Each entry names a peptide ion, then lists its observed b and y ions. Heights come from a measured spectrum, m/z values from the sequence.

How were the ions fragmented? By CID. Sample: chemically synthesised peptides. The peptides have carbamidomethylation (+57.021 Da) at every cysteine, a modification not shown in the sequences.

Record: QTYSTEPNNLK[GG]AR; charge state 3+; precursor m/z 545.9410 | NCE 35
{175.119, 3} = y_1+
{230.114, 3} = b_2+
{244.651, 2} = y_3++
{246.156, 10} = y_2+
{301.193, 3} = y_4++
{358.214, 8} = y_5++
{415.236, 2} = y_6++
{463.762, 100} = y_7++
{480.209, 2} = b_4+
{488.294, 36} = y_3+
{528.283, 97} = y_8++
{578.807, 15} = y_9++
{581.257, 1} = b_5+
{601.378, 7} = y_4+
{622.323, 28} = y_10++
{695.833, 4} = b_11++
{703.855, 28} = y_11++
{710.299, 7} = b_6+
{715.421, 7} = y_5+
{731.352, 2} = b_12++
{754.379, 3} = y_12++
{829.464, 2} = y_6+
{926.517, 4} = y_7+

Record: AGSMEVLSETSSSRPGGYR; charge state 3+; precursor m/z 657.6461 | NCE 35
{198.106, 2} = y_3++
{216.098, 1} = b_3+
{275.143, 1} = y_5++
{347.138, 2} = b_4+
{353.193, 4} = y_6++
{395.204, 2} = y_3+
{396.709, 9} = y_7++
{440.225, 13} = y_8++
{452.225, 2} = y_4+
{476.181, 6} = b_5+
{483.741, 12} = y_9++
{534.265, 13} = y_10++
{549.278, 12} = y_5+
{575.249, 12} = b_6+
{598.786, 31} = y_11++
{642.302, 100} = y_12++
{688.333, 13} = b_7+
{698.844, 82} = y_13++
{711.830, 15} = b_14++
{748.379, 66} = y_14++
{775.365, 6} = b_8+
{812.900, 81} = y_15++
{878.420, 25} = y_16++
{879.443, 5} = y_8+
{904.408, 4} = b_9+
{921.936, 9} = y_17++
{950.447, 8} = y_18++
{1005.456, 3} = b_10+
{1092.488, 1} = b_11+

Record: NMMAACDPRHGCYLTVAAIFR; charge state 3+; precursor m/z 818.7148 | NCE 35
{246.091, 2} = b_2+
{377.131, 5} = b_3+
{448.168, 2} = b_4+
{506.309, 2} = y_4+
{519.205, 2} = b_5+
{577.346, 4} = y_5+
{592.742, 1} = b_10++
{621.252, 1} = b_11++
{676.414, 3} = y_6+
{679.236, 2} = b_6+
{701.268, 3} = b_12++
{704.364, 3} = y_12++
{777.462, 8} = y_7+
{782.414, 2} = y_13++
{782.799, 6} = b_13++
{794.263, 6} = b_7+
{830.941, 100} = y_14++
{839.341, 5} = b_14++
{888.454, 4} = y_15++
{889.865, 2} = b_15++
{890.546, 4} = y_8+
{891.316, 2} = b_8+
{939.399, 3} = b_16++
{968.469, 18} = y_16++
{974.918, 2} = b_17++
{1003.988, 33} = y_17++
{1010.436, 3} = b_18++
{1039.507, 50} = y_18++
{1047.417, 1} = b_9+
{1053.609, 2} = y_9+
{1066.979, 2} = b_19++
{1105.027, 39} = y_19++
{1140.513, 1} = b_20++
{1184.476, 1} = b_10+
{1270.661, 2} = y_11+

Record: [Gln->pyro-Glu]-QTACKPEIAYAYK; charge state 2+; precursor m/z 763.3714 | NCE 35
{284.124, 1} = b_3+
{310.176, 6} = y_2+
{381.213, 5} = y_3+
{444.155, 3} = b_4+
{491.737, 2} = b_9++
{541.798, 4} = y_9++
{544.277, 7} = y_4+
{572.250, 1} = b_5+
{573.268, 1} = b_10++
{615.314, 9} = y_5+
{621.813, 3} = y_10++
{657.332, 3} = y_11++
{728.398, 7} = y_6+
{798.345, 3} = b_7+
{857.440, 3} = y_7+
{911.429, 4} = b_8+
{954.493, 100} = y_8+
{982.466, 11} = b_9+
{1082.588, 8} = y_9+
{1145.530, 4} = b_10+
{1216.567, 10} = b_11+
{1379.630, 4} = b_12+

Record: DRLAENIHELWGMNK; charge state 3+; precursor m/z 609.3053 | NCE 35
{228.632, 2} = b_4++
{261.156, 12} = y_2+
{272.135, 4} = b_2+
{293.153, 4} = b_5++
{350.175, 2} = b_6++
{374.694, 2} = y_6++
{385.219, 2} = b_3+
{392.196, 6} = y_3+
{406.717, 4} = b_7++
{439.215, 3} = y_7++
{449.218, 20} = y_4+
{456.257, 3} = b_4+
{475.246, 46} = b_8++
{507.745, 48} = y_8++
{539.767, 100} = b_9++
{564.287, 18} = y_9++
{585.299, 19} = b_5+
{596.309, 61} = b_10++
{621.308, 6} = y_10++
{635.297, 36} = y_5+
{685.830, 2} = y_11++
{689.349, 17} = b_11++
{699.342, 29} = b_6+
{717.860, 78} = b_12++
{721.348, 6} = y_12++
{748.381, 42} = y_6+
{777.890, 6} = y_13++
{783.380, 35} = b_13++
{812.426, 69} = b_7+
{840.402, 36} = b_14++
{855.941, 2} = y_14++
{877.424, 54} = y_7+
{949.485, 6} = b_8+
{1014.483, 18} = y_8+
{1078.528, 4} = b_9+
{1191.612, 4} = b_10+

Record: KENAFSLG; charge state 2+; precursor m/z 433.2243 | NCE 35
{189.123, 23} = y_2+
{276.155, 35} = y_3+
{339.166, 6} = b_6++
{395.708, 100} = b_7++
{423.224, 26} = y_4+
{443.225, 26} = b_4+
{494.261, 6} = y_5+
{590.293, 71} = b_5+
{608.304, 3} = y_6+
{677.325, 84} = b_6+
{790.409, 10} = b_7+

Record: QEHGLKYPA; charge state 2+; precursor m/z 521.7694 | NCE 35
{187.108, 44} = y_2+
{226.598, 2} = b_4++
{239.637, 6} = y_4++
{258.108, 8} = b_2+
{296.179, 2} = y_5++
{347.188, 4} = b_6++
{350.171, 17} = y_3+
{393.219, 42} = y_7++
{428.719, 10} = b_7++
{452.189, 4} = b_4+
{457.740, 15} = y_8++
{477.246, 100} = b_8++
{478.266, 25} = y_4+
{565.273, 10} = b_5+
{648.372, 8} = y_6+
{693.368, 10} = b_6+
{785.430, 19} = y_7+
{856.431, 13} = b_7+

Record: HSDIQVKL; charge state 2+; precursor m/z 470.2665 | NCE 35
{225.098, 9} = b_2+
{260.197, 25} = y_2+
{291.138, 2} = b_5++
{340.125, 10} = b_3+
{359.265, 9} = y_3+
{404.719, 16} = b_7++
{453.209, 10} = b_4+
{487.324, 2} = y_4+
{581.268, 32} = b_5+
{600.408, 11} = y_5+
{680.336, 100} = b_6+
{715.435, 11} = y_6+
{802.467, 20} = y_7+
{808.431, 7} = b_7+

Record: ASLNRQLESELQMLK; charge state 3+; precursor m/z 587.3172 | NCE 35
{260.197, 10} = y_2+
{272.160, 2} = b_3+
{316.694, 3} = y_5++
{335.685, 5} = b_6++
{381.215, 2} = y_6++
{386.203, 3} = b_4+
{391.237, 27} = y_3+
{392.227, 33} = b_7++
{424.731, 26} = y_7++
{456.749, 76} = b_8++
{489.252, 8} = y_8++
{500.265, 32} = b_9++
{519.296, 36} = y_4+
{542.305, 13} = b_5+
{545.794, 6} = y_9++
{564.786, 40} = b_10++
{609.824, 4} = y_10++
{621.328, 30} = b_11++
{632.380, 51} = y_5+
{670.363, 13} = b_6+
{685.357, 34} = b_12++
{687.874, 10} = y_11++
{744.896, 59} = y_12++
{750.877, 44} = b_13++
{761.423, 22} = y_6+
{783.447, 16} = b_7+
{801.438, 70} = y_13++
{807.419, 58} = b_14++
{844.954, 15} = y_14++
{848.455, 100} = y_7+
{912.490, 19} = b_8+
{977.497, 38} = y_8+
{999.522, 3} = b_9+
{1090.581, 3} = y_9+
{1128.564, 2} = b_10+